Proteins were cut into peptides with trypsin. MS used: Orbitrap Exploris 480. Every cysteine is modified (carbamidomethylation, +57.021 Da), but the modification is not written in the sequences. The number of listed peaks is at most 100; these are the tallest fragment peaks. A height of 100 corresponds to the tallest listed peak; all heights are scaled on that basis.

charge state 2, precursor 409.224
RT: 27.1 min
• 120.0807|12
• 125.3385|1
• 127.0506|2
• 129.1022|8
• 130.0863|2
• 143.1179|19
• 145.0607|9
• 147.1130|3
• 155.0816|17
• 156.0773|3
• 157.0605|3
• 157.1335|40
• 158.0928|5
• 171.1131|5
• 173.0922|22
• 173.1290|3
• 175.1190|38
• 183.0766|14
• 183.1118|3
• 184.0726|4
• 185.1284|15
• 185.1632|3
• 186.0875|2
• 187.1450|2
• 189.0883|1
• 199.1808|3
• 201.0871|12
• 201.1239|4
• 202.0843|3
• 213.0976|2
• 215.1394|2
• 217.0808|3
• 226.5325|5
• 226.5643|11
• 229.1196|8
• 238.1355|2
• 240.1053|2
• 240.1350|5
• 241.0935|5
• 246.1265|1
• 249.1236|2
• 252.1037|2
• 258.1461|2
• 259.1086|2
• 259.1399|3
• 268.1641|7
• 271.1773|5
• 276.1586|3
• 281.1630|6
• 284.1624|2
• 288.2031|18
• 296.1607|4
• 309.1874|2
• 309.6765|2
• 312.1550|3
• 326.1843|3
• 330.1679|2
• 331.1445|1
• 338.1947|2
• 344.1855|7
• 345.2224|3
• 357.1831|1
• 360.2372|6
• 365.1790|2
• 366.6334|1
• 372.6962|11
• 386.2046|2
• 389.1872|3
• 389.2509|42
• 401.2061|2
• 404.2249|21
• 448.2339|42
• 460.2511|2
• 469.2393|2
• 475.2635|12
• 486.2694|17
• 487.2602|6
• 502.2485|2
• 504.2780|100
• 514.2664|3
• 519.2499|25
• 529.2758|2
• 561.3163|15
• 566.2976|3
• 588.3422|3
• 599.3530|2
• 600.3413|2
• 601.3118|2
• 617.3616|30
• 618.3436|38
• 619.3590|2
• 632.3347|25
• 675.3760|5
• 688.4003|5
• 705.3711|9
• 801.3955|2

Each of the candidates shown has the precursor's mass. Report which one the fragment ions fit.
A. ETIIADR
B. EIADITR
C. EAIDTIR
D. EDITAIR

Best fit: C

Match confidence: very high
Fragment annotation: 158.0928 y1-NH3, 173.0922 a2, 175.1190 y1, 183.0766 b2-H2O, 201.0871 b2, 271.1773 y2-NH3, 288.2031 y2, 296.1607 b3-H2O, 309.1874 y5^2, 312.1550 internal-IDT-H2O, 330.1679 internal-IDT, 389.2509 y3, 401.2061 internal-AIDT, 486.2694 y4-H2O, 504.2780 y4, 599.3530 y5-H2O, 600.3413 y5-NH3, 617.3616 y5, 688.4003 y6